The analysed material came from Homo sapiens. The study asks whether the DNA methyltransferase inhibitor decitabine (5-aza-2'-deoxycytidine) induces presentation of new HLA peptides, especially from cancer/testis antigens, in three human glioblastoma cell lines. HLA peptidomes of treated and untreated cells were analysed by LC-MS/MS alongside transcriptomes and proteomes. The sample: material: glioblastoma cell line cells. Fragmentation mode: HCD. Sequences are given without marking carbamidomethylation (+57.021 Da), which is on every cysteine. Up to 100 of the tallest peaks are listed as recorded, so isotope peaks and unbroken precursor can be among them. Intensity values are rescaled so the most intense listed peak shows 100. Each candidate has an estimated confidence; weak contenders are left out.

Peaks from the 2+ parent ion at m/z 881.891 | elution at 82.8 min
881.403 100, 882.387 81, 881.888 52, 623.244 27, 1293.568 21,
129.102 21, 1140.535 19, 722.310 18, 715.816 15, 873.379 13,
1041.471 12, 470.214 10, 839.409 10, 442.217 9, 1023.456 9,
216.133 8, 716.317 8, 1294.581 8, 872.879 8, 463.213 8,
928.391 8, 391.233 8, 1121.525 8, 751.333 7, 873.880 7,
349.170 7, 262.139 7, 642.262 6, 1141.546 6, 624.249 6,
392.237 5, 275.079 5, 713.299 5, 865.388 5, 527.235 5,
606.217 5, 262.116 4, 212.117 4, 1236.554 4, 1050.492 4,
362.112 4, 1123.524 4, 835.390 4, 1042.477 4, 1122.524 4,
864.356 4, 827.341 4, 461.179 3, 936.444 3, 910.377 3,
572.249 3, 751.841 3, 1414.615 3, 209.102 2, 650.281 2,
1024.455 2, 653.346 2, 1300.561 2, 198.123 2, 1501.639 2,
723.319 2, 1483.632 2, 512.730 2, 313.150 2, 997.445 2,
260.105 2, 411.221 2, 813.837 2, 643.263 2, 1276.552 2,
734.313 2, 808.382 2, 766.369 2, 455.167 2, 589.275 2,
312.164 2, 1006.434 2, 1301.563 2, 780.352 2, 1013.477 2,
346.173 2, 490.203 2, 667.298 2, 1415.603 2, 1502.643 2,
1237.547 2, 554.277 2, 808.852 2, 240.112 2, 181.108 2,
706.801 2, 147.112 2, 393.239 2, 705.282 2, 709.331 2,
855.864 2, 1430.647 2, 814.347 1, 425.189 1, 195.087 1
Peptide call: FNAHGDANTIVCNSKD
Confidence: 99%
Modifications: only the fixed ones | Molecular formula: C72H111N23O27S | Calculated mass: 1761.7740 Da | Share of listed intensity explained: 70% | From protein: Galectin-1 (LGALS1, P09382) | Location: 50-65 | Residues whose order the peaks leave open: F1-N2, K15-D16
Labelled peaks:
y2: 262.14
y3: 349.17
y4: 463.21
y5: 623.24
y6: 722.31
y7: 835.39
y8: 936.44
y9: 1050.49
y10: 1121.53
y11: 1236.55
y12: 1293.57
y13: 1430.65
y13++: 715.82
b2: 262.12
b4: 470.21
b5: 527.24
b6: 642.26
b7: 713.30
b8: 827.34
b9: 928.39
b10: 1041.47
b11: 1140.54
b12: 1300.56
b13: 1414.62
b14: 1501.64
b14++: 751.33
y5-NH3: 606.22
y6-NH3: 705.28
y12-NH3: 1276.55
b9-H2O: 910.38
b10-H2O: 1023.46
b10-NH3++: 512.73
b11-NH3: 1123.52
b14-H2O: 1483.63
a4: 442.22
a10: 1013.48
precursor-H2O++: 872.88
precursor-NH3++: 873.38
precursor++: 881.89
int AH-CO: 181.11
int HG: 195.09
int SK-H2O: 198.12
int AH: 209.10
int SK: 216.13
int VC: 260.11
int CN: 275.08
int CNS: 362.11
int VCNS: 461.18
int CNSK: 490.20
y5 isotope: 624.25
b6 isotope: 643.26
y13++ isotope: 716.32
y6 isotope: 723.32
b14++ isotope: 751.84
precursor-NH3++ isotope: 873.88
precursor++ isotope: 882.39
b10-H2O isotope: 1024.46
b10 isotope: 1042.48
y10 isotope: 1122.52
b11 isotope: 1141.55
y11 isotope: 1237.55
y12 isotope: 1294.58
b12 isotope: 1301.56
b14 isotope: 1502.64